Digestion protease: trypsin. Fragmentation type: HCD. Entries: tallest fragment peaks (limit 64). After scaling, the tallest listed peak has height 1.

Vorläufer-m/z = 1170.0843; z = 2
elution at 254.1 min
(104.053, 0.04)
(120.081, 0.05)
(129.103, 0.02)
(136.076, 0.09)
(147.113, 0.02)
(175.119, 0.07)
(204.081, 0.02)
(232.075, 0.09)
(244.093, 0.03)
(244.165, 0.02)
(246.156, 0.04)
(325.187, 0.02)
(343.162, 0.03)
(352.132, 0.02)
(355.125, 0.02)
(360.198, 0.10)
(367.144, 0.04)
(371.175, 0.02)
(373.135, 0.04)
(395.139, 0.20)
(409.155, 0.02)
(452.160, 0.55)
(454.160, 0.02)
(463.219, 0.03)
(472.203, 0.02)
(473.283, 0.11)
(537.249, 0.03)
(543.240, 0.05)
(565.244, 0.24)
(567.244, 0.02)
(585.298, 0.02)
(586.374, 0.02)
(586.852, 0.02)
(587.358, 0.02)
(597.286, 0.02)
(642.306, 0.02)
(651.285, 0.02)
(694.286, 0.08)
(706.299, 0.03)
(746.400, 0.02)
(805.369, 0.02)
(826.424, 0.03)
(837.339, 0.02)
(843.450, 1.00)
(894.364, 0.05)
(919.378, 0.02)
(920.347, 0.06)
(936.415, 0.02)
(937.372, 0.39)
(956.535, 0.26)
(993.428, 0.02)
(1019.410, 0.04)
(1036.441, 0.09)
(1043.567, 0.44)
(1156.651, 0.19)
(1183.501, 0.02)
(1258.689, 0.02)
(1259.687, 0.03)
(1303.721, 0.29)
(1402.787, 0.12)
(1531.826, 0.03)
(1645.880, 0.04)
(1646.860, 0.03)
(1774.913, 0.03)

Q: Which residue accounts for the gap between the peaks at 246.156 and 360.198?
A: Gap: 114.042 | Match: asparagine (N) | Residue mass: 114.043

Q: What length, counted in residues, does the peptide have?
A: The peptide has 20 residues.

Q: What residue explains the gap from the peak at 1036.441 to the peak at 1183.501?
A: The spacing of 147.060 matches phenylalanine (F), whose residue mass is 147.068.

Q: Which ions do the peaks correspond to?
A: 175.119 -> y1; 246.156 -> y2; 360.198 -> y3; 473.283 -> y4; 746.400 -> y6; 843.450 -> y7; 956.535 -> y8; 1043.567 -> y9; 1156.651 -> y10; 1303.721 -> y11; 1402.787 -> y12; 1531.826 -> y13; 1645.880 -> y14; 1774.913 -> y15; 232.075 -> b2; 395.139 -> b3; 452.160 -> b4; 565.244 -> b5; 694.286 -> b6; 937.372 -> b8; 1036.441 -> b9; 1183.501 -> b10; 826.424 -> y7-17; 920.347 -> b8-17; 1019.410 -> b9-17; 204.081 -> a2; 367.144 -> a3; 537.249 -> a5; 244.093 -> EN internal; 343.162 -> NEV internal; 352.132 -> MYG internal; 355.125 -> ENE-18 internal; 371.175 -> LPC(+57.02) internal; 373.135 -> ENE internal; 463.219 -> YGIE internal; 472.203 -> ENEV internal; 104.053 -> Imm-M; 120.081 -> Imm-F; 136.076 -> Imm-Y

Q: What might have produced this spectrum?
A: (+43.01)-GMYGIENEVFLSLPC(+57.02)ILNAR
Probability correct: 99%

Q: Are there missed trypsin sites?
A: The peptide contains none.